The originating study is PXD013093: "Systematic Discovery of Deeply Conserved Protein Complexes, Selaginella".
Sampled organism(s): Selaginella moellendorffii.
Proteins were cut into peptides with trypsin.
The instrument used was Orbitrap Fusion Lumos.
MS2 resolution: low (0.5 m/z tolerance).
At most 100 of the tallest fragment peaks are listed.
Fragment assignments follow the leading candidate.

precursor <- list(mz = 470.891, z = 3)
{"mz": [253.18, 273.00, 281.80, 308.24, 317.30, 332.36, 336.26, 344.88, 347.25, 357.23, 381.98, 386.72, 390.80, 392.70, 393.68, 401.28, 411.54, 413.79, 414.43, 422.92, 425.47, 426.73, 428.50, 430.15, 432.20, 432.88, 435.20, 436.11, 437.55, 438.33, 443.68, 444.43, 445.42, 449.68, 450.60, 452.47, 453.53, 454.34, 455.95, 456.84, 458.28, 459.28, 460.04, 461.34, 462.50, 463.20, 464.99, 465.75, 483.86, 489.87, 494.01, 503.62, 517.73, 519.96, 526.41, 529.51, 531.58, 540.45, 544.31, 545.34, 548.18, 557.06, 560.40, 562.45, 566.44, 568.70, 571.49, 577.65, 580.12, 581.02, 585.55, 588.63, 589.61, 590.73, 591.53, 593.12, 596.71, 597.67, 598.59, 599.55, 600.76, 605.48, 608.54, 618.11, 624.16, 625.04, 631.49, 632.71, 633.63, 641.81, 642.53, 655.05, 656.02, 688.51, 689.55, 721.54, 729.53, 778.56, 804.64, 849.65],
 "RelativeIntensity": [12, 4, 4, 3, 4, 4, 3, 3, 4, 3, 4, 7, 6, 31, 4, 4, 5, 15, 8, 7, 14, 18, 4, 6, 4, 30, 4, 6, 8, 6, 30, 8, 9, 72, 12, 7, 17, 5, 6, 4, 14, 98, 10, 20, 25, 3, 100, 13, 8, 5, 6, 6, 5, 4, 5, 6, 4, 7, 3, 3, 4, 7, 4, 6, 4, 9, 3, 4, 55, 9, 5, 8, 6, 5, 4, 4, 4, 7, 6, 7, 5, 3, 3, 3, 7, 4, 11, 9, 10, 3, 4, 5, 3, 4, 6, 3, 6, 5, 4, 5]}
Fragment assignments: 332.36 y3 +GQK, 445.42 y4 +I, 631.49 y5 +W, 778.56 y6 +M(+15.99), 425.47 y7(2+) +A, 580.12 y10(2+) +TAH, 432.88 y11(3+) +H, 253.18 b2 +DH, 562.45 b5 +TAH, 568.70 b10(2+), 464.99 precursor-H2O(3+)
Possible sequences:
1) DHTAHAM(+15.99)WIGQK (99%)
Modifications: oxidation on M7; Elemental formula: C61H91N19O18S; Calculated mass: 1409.6510 Da; Intensity explained: 25%; Cleavages seen: 8 of 11; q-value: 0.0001; Protein: 4,5-dioxygenase (SELMODRAFT_6301, D8R144); Observed mass: 1409.651 Da